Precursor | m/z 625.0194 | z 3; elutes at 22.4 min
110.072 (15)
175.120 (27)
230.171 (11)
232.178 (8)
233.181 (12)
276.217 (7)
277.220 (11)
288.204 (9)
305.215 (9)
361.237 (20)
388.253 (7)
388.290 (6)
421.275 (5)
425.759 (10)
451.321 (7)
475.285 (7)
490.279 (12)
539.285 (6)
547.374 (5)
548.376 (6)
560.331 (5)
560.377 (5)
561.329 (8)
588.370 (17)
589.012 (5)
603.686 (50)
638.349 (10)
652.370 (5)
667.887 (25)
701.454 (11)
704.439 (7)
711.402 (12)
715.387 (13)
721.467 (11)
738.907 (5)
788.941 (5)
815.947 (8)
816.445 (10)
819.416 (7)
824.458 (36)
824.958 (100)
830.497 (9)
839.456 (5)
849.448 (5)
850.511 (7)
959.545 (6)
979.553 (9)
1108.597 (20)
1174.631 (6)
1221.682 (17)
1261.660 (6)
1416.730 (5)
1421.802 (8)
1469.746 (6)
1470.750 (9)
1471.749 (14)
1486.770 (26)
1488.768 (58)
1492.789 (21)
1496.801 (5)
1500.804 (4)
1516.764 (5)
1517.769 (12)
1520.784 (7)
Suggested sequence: [TMTpro]-M[Oxidation]SLIEEEGGK[TMTpro]R (99%)
Modified residues: a TMTpro tag on the N-terminus, oxidation on M1 and a TMTpro tag on K10
Elemental formula: C67[13C]14H139N17[15N]4O26S
Calculated mass: 1872.0272 Da
Mass error: +4.9 ppm
Matched intensity: 37%
Backbone bonds with an ion: 8 of 10
Protein: Glycogen phosphorylase, liver form (Pygl, Q9ET01)
Residues: 429-439
Protein's organism: Mus musculus
Order taken from the database: G8-K10
Matched peaks:
y1: 175.120
y4: 721.467
y4^2: 361.237
y5: 850.511
y5^2: 425.759
y6: 979.553
y6^2: 490.279
y7: 1108.597
y8: 1221.682
y9^2: 667.887
y10: 1421.802
y10^2: 711.402
b2: 539.285
b3: 652.370
y4-NH3: 704.439
b2-CH4SO: 475.285
b3-CH4SO: 588.370
b4-CH4SO: 701.454
b5-CH4SO: 830.497
b6-CH4SO: 959.545
precursor-CH4SO^3: 603.686
tag ion: 305.215

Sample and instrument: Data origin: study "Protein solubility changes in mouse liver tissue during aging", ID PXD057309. The origin of the sample is Mus musculus. Sample conditions: run type: fraction series; material: liver; fraction: 40. The proteins had been digested by trypsin. Acquired on Orbitrap Exploris 480 with HCD.